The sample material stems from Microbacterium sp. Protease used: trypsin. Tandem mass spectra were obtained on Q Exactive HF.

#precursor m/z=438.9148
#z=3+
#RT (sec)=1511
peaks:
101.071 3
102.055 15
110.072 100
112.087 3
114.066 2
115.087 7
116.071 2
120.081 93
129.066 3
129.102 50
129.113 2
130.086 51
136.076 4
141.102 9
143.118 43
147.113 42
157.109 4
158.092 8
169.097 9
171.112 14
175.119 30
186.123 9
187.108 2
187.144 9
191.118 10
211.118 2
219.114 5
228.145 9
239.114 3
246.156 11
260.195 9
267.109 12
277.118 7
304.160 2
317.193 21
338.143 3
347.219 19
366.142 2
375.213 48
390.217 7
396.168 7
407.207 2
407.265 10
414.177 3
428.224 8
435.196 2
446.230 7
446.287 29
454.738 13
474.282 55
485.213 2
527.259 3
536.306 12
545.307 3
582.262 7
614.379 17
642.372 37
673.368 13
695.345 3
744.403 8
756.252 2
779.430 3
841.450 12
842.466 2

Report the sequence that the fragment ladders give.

Neutral mass 1313.723 Da (precursor m/z 438.9148, 3+).

y series, reading in from the C-terminus, initial value water plus a proton (19.018):
y1 147.113: +128.095 = K
y2 260.195: +113.082 = L/I
y3 407.265: +147.070 = F
y4 536.306: +129.041 = E
y5 673.368: +137.062 = H
y6 744.403: +71.035 = A
y7 841.450: +97.047 = P
Gap between the last y ion and the whole peptide (MH+): 473.28 = a stretch of undetermined residues

The b series goes from the N-terminus, and its starting value is a proton (1.007):
b2 228.145: +227.138 = a gap that fits A + R, or L/I + N, or Q + V (order open)
b3 375.213: +147.068 = F
b4 474.282: +99.069 = V
b6 642.372: +168.090 = a gap that fits A + P (order open)
b7 779.430: +137.058 = H

That gives {227.138}FVPAHEFLK; these steps do not settle the rest. Leu and Ile weigh the same, so both are written L.

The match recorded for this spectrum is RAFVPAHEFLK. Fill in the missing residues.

227.138: RA, 227.138 by calculation
Its calculated mass is 1313.724 Da, and the precursor gives 1313.723.

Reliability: 99%
Identified fragments: 102.055 (imm(E)), 110.072 (imm(H)), 112.087 (imm(R-NH3)), 120.081 (imm(F)), 129.102 (y1-H2O), 129.113 (a1), 130.086 (y1-NH3), 141.102 (internal PA-CO), 147.113 (y1), 169.097 (internal PA), 191.118 (internal AF-CO), 211.118 (b2-NH3), 219.114 (internal AF), 228.145 (b2), 239.114 (internal HE-CO), 260.195 (y2), 267.109 (internal HE), 277.118 (internal EF), 338.143 (internal AHE), 347.219 (a3), 375.213 (b3), 390.217 (b7++), 396.168 (internal HEF-H2O), 407.265 (y3), 414.177 (internal HEF), 435.196 (internal PAHE), 446.230 (b8-NH3++), 446.287 (a4), 454.738 (b8++), 474.282 (b4), 485.213 (internal AHEF), 527.259 (internal HEFL), 536.306 (y4), 582.262 (internal PAHEF), 614.379 (a6), 642.372 (b6), 673.368 (y5), 695.345 (internal PAHEFL), 744.403 (y6), 779.430 (b7), 841.450 (y7)